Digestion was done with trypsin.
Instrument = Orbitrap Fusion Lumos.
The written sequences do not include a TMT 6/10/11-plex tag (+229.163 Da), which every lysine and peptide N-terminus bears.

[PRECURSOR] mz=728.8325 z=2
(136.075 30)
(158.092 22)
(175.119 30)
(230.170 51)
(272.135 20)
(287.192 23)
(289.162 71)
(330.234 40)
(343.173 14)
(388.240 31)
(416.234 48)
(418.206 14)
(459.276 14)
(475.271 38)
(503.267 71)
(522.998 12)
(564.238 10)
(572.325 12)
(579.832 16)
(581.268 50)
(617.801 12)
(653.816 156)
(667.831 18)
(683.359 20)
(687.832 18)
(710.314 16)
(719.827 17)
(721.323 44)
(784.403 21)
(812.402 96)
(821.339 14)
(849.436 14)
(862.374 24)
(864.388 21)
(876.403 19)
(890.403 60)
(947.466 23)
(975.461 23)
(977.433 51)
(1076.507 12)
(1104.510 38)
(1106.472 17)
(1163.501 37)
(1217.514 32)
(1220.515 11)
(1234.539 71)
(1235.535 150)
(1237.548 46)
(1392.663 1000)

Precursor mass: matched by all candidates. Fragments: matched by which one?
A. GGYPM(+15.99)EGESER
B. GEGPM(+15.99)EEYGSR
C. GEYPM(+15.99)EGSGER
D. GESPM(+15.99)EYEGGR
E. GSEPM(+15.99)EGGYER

Which one? D, GESPM(+15.99)EYEGGR. Matched b and y ions by option: 2 for A, 3 for B, 3 for C, 9 for D and 6 for E.

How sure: 99%
Annotated peaks:
136.08: imm(Y)
158.09: y1-NH3
175.12: y1
230.17: intact tag
272.14: y3-NH3
287.19: b1
289.16: y3
388.24: a2
416.23: b2
418.21: y4
475.27: a3
503.27: b3
564.24: y5-NH3
581.27: y5
683.36: b5-CH4SO
710.31: y6
719.83: precursor-H2O^2+
812.40: b6-CH4SO
876.40: b6
890.40: y8-CH4SO
975.46: b7-CH4SO
977.43: y9-CH4SO
1104.51: b8-CH4SO
1106.47: y10-CH4SO